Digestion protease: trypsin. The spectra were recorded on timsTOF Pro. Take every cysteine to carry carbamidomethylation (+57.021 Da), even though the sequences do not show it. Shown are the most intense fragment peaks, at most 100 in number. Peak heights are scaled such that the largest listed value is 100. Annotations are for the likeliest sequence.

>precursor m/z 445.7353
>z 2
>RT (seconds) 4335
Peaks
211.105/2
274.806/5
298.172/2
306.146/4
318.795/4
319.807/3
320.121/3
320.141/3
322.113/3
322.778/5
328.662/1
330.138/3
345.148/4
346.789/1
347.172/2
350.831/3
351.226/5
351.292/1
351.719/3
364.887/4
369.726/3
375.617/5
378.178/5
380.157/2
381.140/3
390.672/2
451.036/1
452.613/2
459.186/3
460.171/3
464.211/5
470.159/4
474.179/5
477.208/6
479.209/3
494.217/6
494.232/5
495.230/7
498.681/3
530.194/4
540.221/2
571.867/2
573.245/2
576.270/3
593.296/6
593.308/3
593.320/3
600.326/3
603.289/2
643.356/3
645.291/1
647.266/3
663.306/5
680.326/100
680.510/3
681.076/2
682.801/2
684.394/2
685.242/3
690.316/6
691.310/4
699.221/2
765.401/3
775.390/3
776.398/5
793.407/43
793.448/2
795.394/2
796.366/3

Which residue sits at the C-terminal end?
Arginine, i.e. R.

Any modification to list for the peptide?
Negative.

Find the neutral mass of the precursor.
Neutral mass = 2 × (m/z − 1.00728) = 889.456 Da.

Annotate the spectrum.
347.172 [y3+ +GDR], 494.232 [y4+ +F], 593.308 [y5+ +V], 680.326 [y6+ +S], 793.407 [y7+ +L], 298.172 [b3+ +PLS], 330.138 [y3-NH3+], 477.208 [y4-NH3+], 576.270 [y5-NH3+], 663.306 [y6-NH3+], 775.390 [y7-H2O+], 776.398 [y7-NH3+], 320.121 [int FGD]

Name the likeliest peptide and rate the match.
PLSVFGDR, probability 0.98

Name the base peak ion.
At m/z 680.326: y6+, corresponding to the last 6 residues (SVFGDR), charge 1+.

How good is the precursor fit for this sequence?
We calculate m/z 445.7402, so the error is -10.9 ppm.